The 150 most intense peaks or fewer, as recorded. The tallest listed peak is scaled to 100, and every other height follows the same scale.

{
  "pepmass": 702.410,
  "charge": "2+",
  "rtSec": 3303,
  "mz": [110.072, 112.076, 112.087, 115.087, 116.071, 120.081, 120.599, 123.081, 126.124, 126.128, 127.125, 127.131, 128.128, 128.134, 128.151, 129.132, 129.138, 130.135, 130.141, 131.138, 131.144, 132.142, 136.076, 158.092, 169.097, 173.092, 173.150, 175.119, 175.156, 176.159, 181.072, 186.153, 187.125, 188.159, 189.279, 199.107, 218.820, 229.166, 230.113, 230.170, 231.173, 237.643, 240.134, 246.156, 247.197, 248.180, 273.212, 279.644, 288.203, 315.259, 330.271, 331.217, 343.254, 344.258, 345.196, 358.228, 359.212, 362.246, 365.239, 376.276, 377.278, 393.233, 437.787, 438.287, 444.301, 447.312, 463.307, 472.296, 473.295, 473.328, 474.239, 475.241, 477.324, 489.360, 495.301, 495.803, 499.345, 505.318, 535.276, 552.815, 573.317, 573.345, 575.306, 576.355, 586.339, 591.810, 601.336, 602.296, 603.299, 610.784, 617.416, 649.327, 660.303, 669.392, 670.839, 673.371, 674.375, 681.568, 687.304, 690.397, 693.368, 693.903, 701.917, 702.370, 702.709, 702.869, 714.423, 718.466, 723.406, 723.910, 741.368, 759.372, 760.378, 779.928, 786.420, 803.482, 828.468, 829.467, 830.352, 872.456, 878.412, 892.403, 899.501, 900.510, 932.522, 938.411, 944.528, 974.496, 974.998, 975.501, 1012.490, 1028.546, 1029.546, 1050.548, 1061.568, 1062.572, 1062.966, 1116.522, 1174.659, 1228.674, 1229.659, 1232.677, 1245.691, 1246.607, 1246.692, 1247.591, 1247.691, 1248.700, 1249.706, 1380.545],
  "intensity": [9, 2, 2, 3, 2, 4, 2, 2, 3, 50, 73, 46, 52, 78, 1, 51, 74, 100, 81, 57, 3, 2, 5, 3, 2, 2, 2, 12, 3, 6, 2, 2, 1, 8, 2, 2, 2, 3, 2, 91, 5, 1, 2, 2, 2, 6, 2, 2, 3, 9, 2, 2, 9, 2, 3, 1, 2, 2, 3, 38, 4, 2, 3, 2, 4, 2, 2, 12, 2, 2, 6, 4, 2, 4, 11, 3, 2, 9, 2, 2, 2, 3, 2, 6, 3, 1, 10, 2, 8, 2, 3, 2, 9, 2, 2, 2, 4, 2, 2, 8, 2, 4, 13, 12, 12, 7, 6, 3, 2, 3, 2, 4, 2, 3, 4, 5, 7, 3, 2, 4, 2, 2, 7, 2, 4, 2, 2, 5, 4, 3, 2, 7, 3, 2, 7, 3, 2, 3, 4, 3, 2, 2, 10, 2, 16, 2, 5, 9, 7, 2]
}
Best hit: [TMT6plex]-IEELNAEK[TMT6plex]
Confidence: 99%
Explained intensity: 71%
Cleavages seen: 7 of 7
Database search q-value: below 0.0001
Observed mass: 1402.805 Da
Peak identities: 126.124 tag reporter | 126.128 tag reporter | 127.125 tag reporter | 127.131 tag reporter | 128.128 tag reporter | 128.134 tag reporter | 129.132 tag reporter | 129.138 tag reporter | 130.135 tag reporter | 130.141 tag reporter | 131.138 tag reporter | 131.144 tag reporter | 132.142 tag reporter iso1 | 230.170 tag ion | 231.173 tag ion iso1 | 315.259 a1 | 343.254 b1 | 344.258 b1 iso1 | 376.276 y1 | 377.278 y1 iso1 | 444.301 a2 | 472.296 b2 | 473.295 b2 iso1 | 505.318 y2 | 573.345 a3 | 576.355 y3 | 601.336 b3 | 673.371 y4-NH3 | 690.397 y4 | 693.903 precursor-NH3^2 | 714.423 b4 | 803.482 y5 | 828.468 b5 | 829.467 b5 iso1 | 899.501 b6 | 900.510 b6 iso1 | 932.522 y6 | 1028.546 b7 | 1029.546 b7 iso1 | 1061.568 y7 | 1062.572 y7 iso1

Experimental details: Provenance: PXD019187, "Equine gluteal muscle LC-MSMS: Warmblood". The origin of the sample is Equus caballus. Sample conditions: strain: Warmblood; material: gluteus medius muscle; mixed groups: myofibrillar myopathy and control horses in one TMT10 set; extract: RIPA buffer protein extract, tryptic peptides. The protease here was trypsin. What were the spectra measured on? Q Exactive HF.